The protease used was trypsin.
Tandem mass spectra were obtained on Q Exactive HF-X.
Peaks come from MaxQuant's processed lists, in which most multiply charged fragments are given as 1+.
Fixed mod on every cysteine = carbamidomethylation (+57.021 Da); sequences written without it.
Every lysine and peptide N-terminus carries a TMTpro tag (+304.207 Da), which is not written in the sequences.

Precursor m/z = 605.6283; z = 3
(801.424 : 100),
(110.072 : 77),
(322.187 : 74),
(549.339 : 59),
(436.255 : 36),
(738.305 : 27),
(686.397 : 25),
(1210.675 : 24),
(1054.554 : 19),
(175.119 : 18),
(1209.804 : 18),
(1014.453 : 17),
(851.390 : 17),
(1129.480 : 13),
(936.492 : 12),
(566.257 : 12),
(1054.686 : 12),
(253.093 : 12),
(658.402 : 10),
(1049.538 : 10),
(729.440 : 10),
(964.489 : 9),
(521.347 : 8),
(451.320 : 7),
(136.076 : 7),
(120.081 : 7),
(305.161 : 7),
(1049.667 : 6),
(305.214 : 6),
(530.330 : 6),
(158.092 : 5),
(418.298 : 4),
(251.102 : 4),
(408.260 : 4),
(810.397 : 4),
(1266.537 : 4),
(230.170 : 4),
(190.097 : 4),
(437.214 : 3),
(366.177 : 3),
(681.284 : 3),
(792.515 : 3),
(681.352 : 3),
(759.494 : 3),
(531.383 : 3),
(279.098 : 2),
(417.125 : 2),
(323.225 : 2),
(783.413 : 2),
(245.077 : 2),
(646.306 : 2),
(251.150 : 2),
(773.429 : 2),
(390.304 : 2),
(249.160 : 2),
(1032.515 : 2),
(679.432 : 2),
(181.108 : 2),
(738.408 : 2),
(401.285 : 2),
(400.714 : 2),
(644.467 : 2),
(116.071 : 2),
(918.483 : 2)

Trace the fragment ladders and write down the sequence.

Precursor (3+) at m/z 605.6283: neutral mass 1813.863 Da.

y ladder, starting at 19.018 for water plus a proton, read from the C-terminus:
y1 175.119: +156.101 = R
y2 322.187: +147.068 = F
y3 437.214: +115.027 = D
y4 566.257: +129.043 = E
y5 681.284: +115.027 = D
y6 738.305: +57.021 = G
y7 851.390: +113.085 = L/I
y8 1014.453: +163.063 = Y
y9 1129.480: +115.027 = D
y10 1266.537: +137.057 = H
How far from the last y ion to MH+? 548.33 = a gap that fits F + P, or L/I + M, after taking off the terminal +304.21 (order open)

b series, reading in from the N-terminus, initial value a proton (1.007):
b1 436.255: +435.248 = M with the terminal +304.21
b2 549.339: +113.084 = L/I
b3 686.397: +137.058 = H
b4 801.424: +115.027 = D
b5 964.489: +163.065 = Y

The spectrum is assigned to MLHDYIGDEDFR, calculated mass 1813.863 Da. These steps cannot tell L from I.

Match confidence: secure, 99%
Peak annotations:
110.072  imm(H)
120.081  imm(F)
136.076  imm(Y)
158.092  y1-NH3
175.119  y1
245.077  int DE
251.102  int DY-CO
251.150  int LH
253.093  int HD
279.098  int DY
305.161  y2-NH3
305.214  cleaved tag
322.187  y2
366.177  int LHD
408.260  a1
417.125  int GDED
436.255  b1
437.214  y3
521.347  a2
549.339  b2
566.257  y4
658.402  a3
681.284  y5
686.397  b3
738.305  y6
773.429  a4
783.413  b4-H2O
801.424  b4
851.390  y7
936.492  a5
964.489  b5
1014.453  y8
1129.480  y9
1266.537  y10